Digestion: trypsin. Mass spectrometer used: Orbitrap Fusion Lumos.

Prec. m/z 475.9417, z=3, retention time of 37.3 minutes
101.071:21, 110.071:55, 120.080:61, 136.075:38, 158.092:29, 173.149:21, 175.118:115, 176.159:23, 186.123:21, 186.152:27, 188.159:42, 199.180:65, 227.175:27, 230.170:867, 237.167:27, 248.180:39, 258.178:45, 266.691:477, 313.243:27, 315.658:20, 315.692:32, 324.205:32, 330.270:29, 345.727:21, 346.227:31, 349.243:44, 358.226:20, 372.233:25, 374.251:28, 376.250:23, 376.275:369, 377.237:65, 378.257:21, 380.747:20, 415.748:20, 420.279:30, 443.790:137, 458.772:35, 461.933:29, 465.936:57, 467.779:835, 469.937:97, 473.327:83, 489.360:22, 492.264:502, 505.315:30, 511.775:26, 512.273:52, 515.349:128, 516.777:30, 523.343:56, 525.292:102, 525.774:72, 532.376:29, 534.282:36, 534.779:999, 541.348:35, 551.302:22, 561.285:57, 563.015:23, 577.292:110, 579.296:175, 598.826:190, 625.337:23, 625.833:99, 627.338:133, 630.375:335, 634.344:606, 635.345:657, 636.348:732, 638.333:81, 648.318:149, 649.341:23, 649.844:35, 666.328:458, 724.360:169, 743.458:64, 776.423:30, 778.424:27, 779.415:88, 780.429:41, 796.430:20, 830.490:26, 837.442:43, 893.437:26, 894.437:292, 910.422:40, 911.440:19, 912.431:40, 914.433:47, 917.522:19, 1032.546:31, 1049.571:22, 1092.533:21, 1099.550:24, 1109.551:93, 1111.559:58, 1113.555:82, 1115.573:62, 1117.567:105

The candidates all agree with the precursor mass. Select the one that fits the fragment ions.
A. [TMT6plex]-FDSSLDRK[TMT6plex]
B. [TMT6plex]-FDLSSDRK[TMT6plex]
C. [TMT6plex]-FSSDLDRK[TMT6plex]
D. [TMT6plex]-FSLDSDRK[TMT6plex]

[TMT6plex]-FDSSLDRK[TMT6plex], labeled A.

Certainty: 99%
Annotated peaks:
  376.28 y1
  532.38 y2
  266.69 y2²⁺
  324.21 y3²⁺
  380.75 y4²⁺
  467.78 y6²⁺
  1049.57 y7
  525.29 y7²⁺
  377.24 b1
  492.26 b2
  579.30 b3
  666.33 b4
  779.42 b5
  894.44 b6
  525.77 b7²⁺
  515.35 y2-NH3
  258.18 y2-NH3²⁺
  630.38 y3-NH3
  315.69 y3-NH3²⁺
  743.46 y4-NH3
  372.23 y4-NH3²⁺
  830.49 y5-NH3
  415.75 y5-NH3²⁺
  917.52 y6-NH3
  458.77 y6-H2O²⁺
  561.29 b3-H2O
  648.32 b4-H2O
  349.24 a1
  551.30 a3
  638.33 a4
  469.94 precursor-H2O³⁺
  120.08 immonium F
  230.17 intact tag